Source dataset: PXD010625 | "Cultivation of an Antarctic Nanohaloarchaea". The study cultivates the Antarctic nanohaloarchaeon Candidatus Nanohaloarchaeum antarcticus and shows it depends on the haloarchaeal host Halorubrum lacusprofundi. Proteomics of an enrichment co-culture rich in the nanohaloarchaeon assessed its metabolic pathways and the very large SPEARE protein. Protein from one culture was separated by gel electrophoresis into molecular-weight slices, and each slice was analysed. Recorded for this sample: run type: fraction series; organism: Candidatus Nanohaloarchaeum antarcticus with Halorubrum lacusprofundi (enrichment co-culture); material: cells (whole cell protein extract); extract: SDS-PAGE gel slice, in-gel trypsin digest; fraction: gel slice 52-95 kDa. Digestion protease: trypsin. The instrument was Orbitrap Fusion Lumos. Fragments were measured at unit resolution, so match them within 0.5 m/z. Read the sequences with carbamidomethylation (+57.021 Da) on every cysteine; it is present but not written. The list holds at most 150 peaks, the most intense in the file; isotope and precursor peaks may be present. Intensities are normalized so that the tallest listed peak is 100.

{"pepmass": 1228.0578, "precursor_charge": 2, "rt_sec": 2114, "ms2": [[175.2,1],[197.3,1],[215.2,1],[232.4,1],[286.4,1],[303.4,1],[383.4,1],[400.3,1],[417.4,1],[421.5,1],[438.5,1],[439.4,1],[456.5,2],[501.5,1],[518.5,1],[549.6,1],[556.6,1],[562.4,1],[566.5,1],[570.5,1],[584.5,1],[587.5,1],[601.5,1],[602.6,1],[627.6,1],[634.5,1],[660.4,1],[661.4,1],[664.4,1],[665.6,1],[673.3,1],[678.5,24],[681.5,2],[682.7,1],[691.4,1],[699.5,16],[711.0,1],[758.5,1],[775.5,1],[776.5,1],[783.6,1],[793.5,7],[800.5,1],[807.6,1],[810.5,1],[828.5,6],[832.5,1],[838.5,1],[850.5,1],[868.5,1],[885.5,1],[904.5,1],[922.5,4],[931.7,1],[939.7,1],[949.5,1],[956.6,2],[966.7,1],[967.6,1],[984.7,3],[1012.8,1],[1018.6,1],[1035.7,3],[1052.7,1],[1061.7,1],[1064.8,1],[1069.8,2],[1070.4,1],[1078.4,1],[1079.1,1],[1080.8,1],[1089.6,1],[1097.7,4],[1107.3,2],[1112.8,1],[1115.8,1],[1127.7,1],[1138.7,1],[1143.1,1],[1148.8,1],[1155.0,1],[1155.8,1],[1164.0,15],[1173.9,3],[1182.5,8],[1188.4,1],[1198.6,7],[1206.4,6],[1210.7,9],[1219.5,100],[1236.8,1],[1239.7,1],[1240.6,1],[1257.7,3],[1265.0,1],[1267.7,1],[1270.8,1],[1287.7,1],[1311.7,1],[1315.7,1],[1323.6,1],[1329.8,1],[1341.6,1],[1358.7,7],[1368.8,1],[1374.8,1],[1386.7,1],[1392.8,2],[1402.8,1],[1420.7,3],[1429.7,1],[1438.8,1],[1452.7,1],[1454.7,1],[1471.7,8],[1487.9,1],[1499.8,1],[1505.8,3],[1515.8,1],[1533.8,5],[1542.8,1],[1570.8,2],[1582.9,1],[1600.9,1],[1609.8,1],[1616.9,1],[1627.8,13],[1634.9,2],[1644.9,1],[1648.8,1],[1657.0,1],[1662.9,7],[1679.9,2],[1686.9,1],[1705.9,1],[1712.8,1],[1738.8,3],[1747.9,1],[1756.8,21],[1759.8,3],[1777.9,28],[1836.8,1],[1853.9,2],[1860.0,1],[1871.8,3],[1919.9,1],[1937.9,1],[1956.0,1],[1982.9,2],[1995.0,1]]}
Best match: EIGRQDEGVLCYIEDCTNAGR 99%
Elemental formula: C99H159N31O38S2; Precursor mass error: +4.3 ppm; Matched intensity: 48%; Cleavages seen: 13 of 20; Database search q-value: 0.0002; Neutral mass: 2454.101 Da; Order not shown by the fragments: I2-R4, C16-R21
Peak identities: b15+ (1777.9), y6+ (678.5), y15+ (1756.8), b6+ (699.5), y20++ (1164.0), y14+ (1627.8), y12+ (1471.7), y7+ (793.5), y10+ (1198.6), b14+ (1662.9), y11+ (1358.7), b7+ (828.5), b13+ (1533.8), y8+ (922.5), b10+ (1097.7), y16+ (1871.8), y9+ (1035.7), b12+ (1420.7), b9+ (984.7), b15-H2O+ (1759.8), y15-H2O+ (1738.8), b11+ (1257.7), a13+ (1505.8), y13+ (1570.8), b4+ (456.5)